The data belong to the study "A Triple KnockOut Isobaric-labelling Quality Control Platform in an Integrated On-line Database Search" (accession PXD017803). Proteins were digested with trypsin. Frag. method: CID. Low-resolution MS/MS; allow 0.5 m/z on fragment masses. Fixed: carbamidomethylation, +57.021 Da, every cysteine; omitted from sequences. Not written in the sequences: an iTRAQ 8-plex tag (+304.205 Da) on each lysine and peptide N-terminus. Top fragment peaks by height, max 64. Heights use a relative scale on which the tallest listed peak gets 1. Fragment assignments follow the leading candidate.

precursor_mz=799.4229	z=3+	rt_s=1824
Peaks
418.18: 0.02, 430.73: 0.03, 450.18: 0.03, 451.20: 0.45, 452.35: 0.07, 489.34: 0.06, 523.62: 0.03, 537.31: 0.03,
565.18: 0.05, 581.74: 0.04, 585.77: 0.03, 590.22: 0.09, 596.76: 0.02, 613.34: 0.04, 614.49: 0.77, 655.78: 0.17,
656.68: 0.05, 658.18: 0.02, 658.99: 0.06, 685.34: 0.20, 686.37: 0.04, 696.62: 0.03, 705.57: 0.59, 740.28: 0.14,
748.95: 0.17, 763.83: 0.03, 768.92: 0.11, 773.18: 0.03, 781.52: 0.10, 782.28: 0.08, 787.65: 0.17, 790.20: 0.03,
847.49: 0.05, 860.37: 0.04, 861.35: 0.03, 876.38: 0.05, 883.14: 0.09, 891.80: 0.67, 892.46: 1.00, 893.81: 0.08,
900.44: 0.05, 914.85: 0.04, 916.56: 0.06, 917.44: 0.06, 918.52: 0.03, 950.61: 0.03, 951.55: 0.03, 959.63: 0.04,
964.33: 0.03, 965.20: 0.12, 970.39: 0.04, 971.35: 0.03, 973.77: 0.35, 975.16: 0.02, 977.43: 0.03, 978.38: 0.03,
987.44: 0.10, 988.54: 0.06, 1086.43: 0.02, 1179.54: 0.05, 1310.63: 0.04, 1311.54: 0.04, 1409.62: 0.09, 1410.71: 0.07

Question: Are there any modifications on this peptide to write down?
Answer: None.

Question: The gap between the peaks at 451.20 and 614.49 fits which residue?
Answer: Subtraction gives 163.29, which matches the residue mass of tyrosine (Y) (163.06).

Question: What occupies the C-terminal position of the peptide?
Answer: Lysine, K.

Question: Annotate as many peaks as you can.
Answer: y2 (614.49), b14(2+) (891.80), b10(2+) (705.57), y1 (451.20), b15(2+) (973.77), y3 (685.34), b9(2+) (655.78), b11(2+) (748.95), b11-H2O(2+) or b11-NH3(2+) (740.28), y6 (987.44), y4-H2O (781.52), b8(2+) (590.22), b10 (1409.62), b14-H2O(2+) (883.14), y1 isotope (452.35), b10 isotope (1410.71), y6 isotope (988.54), b5 (876.38), y5 (900.44), b8 (1179.54), b9 (1310.63), y3 isotope (686.37), b9 isotope (1311.54), y6-NH3 (970.39), b6 (977.43), y6-NH3 isotope (971.35), b1 (418.18)

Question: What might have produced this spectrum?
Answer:
#1 LETDLTSDMVSTNAYK (0.99)

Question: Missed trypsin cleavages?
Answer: None were missed.

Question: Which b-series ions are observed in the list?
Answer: b1, b5, b6, b8, b9, b10, b11, b14 and b15.